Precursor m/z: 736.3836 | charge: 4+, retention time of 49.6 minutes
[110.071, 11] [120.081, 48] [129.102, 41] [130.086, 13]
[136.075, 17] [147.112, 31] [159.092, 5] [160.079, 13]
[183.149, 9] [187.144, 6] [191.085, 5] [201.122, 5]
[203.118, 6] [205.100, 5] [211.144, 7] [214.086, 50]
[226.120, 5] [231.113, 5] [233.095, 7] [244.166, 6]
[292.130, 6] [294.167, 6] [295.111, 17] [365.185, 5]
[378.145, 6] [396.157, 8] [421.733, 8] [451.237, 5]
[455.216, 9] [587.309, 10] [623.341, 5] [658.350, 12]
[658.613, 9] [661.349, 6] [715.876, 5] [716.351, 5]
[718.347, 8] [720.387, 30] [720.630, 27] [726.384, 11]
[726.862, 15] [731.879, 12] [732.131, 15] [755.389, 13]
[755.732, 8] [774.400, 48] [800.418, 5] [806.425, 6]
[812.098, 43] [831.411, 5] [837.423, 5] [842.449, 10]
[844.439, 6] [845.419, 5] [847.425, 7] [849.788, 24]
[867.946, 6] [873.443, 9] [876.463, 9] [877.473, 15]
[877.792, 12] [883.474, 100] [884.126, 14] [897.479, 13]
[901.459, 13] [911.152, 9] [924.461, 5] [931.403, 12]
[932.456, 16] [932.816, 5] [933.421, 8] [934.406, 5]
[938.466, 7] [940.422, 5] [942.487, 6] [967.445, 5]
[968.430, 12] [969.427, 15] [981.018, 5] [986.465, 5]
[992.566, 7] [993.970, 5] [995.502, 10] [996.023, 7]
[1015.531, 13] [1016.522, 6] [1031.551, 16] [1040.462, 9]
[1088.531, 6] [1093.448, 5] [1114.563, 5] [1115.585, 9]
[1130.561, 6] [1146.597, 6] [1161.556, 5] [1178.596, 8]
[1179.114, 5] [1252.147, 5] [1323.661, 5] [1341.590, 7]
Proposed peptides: {"FM[Oxidation]TLLGHSRPIWYVGRDPAAAPATGNK": 0.90}
Mods: oxidation on M2 | Formula: C133H204N38O36S | Precursor error: +1.1 ppm | Matched intensity: 49% | Protein: 2-oxoglutarate dehydrogenase-like, mitochondrial (Ogdhl, E9Q7L0) | Protein positions: 978-1004 | Taxon: Mus musculus | Residues whose order the peaks leave open: F1-M2, H7-R9, P10-I11, W12-D17, P22-N26
Fragment matches: 883.474 = y25(3+); 774.400 = y22(3+); 120.081 = F immonium; 812.098 = y23(3+); 129.102 = y1-18; 147.112 = y1; 720.387 = prec-64(4+); 849.788 = y24(3+); 136.075 = Y immonium; 295.111 = b2; 732.131 = prec-17(4+); 130.086 = y1-17; 897.479 = y10; 755.389 = y21(3+); 658.350 = y7; 731.879 = prec-18(4+); 110.071 = H immonium; 587.309 = y6; 183.149 = int. PI-28; 1178.596 = b21(2+); 396.157 = b3; 211.144 = int. PI; 942.487 = y18(2+); 294.167 = y6(2+); 661.349 = b6-18; 378.145 = b3-18; 231.113 = b2-64; 932.816 = b26(3+); 800.418 = y9; 159.092 = W immonium; 837.423 = y16(2+)

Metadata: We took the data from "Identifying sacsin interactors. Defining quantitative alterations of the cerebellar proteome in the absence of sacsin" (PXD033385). The study covers Homo sapiens and Mus musculus. Sample conditions: strain: C57BL/6; material: cerebellum; genotype: wild type; extract: whole tissue lysate (8 M urea); method: Orbitrap Exploris 480. The peptides come from proteins digested with trypsin. Fragmentation: HCD.